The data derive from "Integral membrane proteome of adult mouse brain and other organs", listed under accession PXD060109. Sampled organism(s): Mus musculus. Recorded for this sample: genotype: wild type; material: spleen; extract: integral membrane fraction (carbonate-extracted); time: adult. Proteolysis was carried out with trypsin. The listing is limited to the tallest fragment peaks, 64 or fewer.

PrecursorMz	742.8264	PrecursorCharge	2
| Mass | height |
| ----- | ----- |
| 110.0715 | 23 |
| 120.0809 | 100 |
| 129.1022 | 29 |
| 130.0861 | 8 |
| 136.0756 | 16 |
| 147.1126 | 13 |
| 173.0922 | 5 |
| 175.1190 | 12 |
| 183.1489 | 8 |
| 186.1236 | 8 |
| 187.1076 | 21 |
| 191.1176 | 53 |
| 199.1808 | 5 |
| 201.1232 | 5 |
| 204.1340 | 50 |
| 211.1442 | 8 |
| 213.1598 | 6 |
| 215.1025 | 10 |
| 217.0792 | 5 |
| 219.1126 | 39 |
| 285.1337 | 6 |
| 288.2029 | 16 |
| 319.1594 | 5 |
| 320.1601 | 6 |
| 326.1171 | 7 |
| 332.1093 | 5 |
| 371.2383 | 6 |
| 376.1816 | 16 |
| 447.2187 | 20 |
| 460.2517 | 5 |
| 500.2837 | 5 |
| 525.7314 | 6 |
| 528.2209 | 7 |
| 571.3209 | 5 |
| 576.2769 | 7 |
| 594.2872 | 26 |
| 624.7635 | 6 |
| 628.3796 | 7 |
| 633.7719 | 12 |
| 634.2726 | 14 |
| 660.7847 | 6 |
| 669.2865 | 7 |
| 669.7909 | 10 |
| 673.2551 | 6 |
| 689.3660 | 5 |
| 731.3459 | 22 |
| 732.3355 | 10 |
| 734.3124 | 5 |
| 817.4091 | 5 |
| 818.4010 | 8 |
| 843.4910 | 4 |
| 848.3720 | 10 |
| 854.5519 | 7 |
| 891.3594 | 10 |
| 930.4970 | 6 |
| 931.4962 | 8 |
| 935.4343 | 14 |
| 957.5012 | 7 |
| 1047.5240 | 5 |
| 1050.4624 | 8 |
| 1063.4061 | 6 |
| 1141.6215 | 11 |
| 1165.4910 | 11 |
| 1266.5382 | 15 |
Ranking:
#1 FATDDGFHFAGDGK: 99%
Modified residues: none; Theoretical neutral mass: 1483.6368 Da; Backbone bonds with an ion: 12 of 13; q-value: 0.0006; Protein: Integrin beta-2 (Itgb2, P11835); Position in protein: 262-275; Species: Mus musculus; Peptide ends: one end was not made by the enzyme; Residues whose order the peaks leave open: G6-F7
Assigned peaks:
y1	147.1126
y2	204.1340
y3	319.1594
y4	376.1816
y5	447.2187
y6	594.2872
y7	731.3459
y9	935.4343
y10	1050.4624
y10++	525.7314
y11	1165.4910
y12	1266.5382
y12++	633.7719
y13++	669.2865
b2	219.1126
b3	320.1601
b8	891.3594
y1-H2O	129.1022
y1-NH3	130.0861
y2-H2O	186.1236
y2-NH3	187.1076
y6-H2O	576.2769
y12-H2O++	624.7635
a2	191.1176
precursor-NH3++	734.3124
int(AT)	173.0922
int(FH)	285.1337
int(TDD)	332.1093
Imm-H	110.0715
Imm-F	120.0809
y12++ isotope	634.2726
y13++ isotope	669.7909